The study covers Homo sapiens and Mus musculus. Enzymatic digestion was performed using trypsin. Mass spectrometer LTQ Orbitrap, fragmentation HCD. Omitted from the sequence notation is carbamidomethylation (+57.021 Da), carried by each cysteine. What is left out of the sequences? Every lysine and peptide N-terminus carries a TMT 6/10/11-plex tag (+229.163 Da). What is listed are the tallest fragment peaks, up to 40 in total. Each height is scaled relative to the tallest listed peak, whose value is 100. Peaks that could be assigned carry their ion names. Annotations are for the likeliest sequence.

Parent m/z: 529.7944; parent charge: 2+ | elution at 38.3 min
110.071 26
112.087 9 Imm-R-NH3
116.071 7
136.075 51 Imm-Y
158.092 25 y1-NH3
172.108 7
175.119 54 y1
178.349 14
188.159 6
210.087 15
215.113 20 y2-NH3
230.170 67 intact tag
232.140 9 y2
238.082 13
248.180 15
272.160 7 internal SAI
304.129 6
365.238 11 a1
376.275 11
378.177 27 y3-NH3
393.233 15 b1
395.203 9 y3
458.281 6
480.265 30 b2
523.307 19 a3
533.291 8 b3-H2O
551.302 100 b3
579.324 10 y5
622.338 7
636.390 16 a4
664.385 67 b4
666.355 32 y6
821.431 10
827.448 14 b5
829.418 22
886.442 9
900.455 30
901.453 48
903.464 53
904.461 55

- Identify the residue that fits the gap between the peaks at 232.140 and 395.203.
  Subtraction gives 163.063, which matches the residue mass of tyrosine (Y) (163.063).

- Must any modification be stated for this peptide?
  None to report.

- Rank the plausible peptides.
  YSAIYGR
Est. probability: 99%

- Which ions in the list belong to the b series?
  b1, b2, b3, b4 and b5.

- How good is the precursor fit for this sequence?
  The m/z should be 529.7952 in theory, so the error is -1.6 ppm.